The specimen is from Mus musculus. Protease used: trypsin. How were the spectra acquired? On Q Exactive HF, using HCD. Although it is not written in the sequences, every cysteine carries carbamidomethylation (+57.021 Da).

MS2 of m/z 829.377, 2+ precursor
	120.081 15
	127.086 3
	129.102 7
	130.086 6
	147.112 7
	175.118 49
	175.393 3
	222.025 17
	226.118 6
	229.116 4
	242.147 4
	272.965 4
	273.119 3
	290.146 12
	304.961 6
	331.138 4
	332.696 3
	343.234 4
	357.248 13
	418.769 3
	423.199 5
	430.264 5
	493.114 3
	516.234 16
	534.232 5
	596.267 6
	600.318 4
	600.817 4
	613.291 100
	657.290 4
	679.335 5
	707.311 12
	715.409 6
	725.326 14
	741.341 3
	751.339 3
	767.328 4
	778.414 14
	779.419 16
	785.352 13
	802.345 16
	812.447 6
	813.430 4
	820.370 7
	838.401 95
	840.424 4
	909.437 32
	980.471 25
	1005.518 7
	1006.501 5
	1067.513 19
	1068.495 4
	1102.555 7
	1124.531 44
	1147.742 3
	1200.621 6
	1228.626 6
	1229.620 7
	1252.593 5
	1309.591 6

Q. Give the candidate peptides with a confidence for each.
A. FGGSGQGSAAPQPPEDR
Assignment confidence: high

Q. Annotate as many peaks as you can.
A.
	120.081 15 [imm(F)]
	127.086 3 [unknown]
	129.102 7 [unknown]
	130.086 6 [unknown]
	147.112 7 [unknown]
	175.118 49 [y1]
	175.393 3 [unknown]
	222.025 17 [unknown]
	226.118 6 [int PQ]
	229.116 4 [unknown]
	242.147 4 [unknown]
	272.965 4 [unknown]
	273.119 3 [y2-NH3]
	290.146 12 [y2]
	304.961 6 [unknown]
	331.138 4 [b4-H2O]
	332.696 3 [unknown]
	343.234 4 [unknown]
	357.248 13 [unknown]
	418.769 3 [unknown]
	423.199 5 [unknown]
	430.264 5 [unknown]
	493.114 3 [unknown]
	516.234 16 [y4]
	534.232 5 [b6]
	596.267 6 [y5-NH3]
	600.318 4 [unknown]
	600.817 4 [unknown]
	613.291 100 [y5]
	657.290 4 [unknown]
	679.335 5 [unknown]
	707.311 12 [unknown]
	715.409 6 [unknown]
	725.326 14 [unknown]
	741.341 3 [y6]
	751.339 3 [unknown]
	767.328 4 [unknown]
	778.414 14 [unknown]
	779.419 16 [unknown]
	785.352 13 [unknown]
	802.345 16 [b10-H2O]
	812.447 6 [unknown]
	813.430 4 [unknown]
	820.370 7 [b10]
	838.401 95 [y7]
	840.424 4 [unknown]
	909.437 32 [y8]
	980.471 25 [y9]
	1005.518 7 [unknown]
	1006.501 5 [unknown]
	1067.513 19 [y10]
	1068.495 4 [unknown]
	1102.555 7 [unknown]
	1124.531 44 [y11]
	1147.742 3 [unknown]
	1200.621 6 [unknown]
	1228.626 6 [unknown]
	1229.620 7 [unknown]
	1252.593 5 [y12]
	1309.591 6 [y13]